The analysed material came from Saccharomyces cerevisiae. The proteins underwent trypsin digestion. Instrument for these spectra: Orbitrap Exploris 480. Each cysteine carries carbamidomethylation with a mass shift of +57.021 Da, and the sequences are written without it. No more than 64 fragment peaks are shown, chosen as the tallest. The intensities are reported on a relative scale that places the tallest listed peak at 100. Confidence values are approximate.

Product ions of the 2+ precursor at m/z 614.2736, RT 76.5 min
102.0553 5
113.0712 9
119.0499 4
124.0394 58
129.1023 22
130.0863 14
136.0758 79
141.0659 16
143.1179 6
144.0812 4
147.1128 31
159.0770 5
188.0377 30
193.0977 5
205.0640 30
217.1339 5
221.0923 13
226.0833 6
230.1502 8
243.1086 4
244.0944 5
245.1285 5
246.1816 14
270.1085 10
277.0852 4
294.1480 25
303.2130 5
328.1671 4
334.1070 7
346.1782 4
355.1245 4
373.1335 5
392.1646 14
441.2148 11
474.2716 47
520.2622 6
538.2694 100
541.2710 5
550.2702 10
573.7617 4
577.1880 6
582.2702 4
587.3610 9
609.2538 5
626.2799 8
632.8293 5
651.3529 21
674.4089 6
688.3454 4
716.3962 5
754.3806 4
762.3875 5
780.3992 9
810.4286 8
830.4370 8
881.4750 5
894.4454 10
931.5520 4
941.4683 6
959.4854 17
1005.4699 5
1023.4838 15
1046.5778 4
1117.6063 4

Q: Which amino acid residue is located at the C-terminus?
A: That is lysine (K).

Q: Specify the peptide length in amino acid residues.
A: 10 residues long.

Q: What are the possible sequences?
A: GM[Oxidation]ENELPFM[Oxidation]K (0.99)

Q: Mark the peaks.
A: imm E = 102.0553; y1-H2O = 129.1023; y1-NH3 = 130.0863; b2-CH4SO = 141.0659; y1 = 147.1128; b2 = 205.0640; y2-CH4SO = 230.1502; b3-CH4SO = 270.1085; y2 = 294.1480; b3 = 334.1070; ENE-H2O internal = 355.1245; ENE internal = 373.1335; PFM[Oxidation] internal = 392.1646; y3 = 441.2148; y4-CH4SO = 474.2716; y4-H2O = 520.2622; y4 = 538.2694; b5 = 577.1880; precursor-CH4SO 2+ = 582.2702; b6-CH4SO = 626.2799; y5 = 651.3529; y6-CH4SO = 716.3962; y6-H2O = 762.3875; y6 = 780.3992; y7-CH4SO = 830.4370; y7 = 894.4454; y8-CH4SO = 959.4854; y8-H2O = 1005.4699; y8 = 1023.4838
Likely co-fragmented peptide: YGLNQM[Oxidation]ADEKESLVVK, 3+, precursor 613.98. Ions: b2 = 221.0923; y2 = 246.1816; y6 = 674.4089; y8 = 931.5520; y9 = 1046.5778; y10 = 1117.6063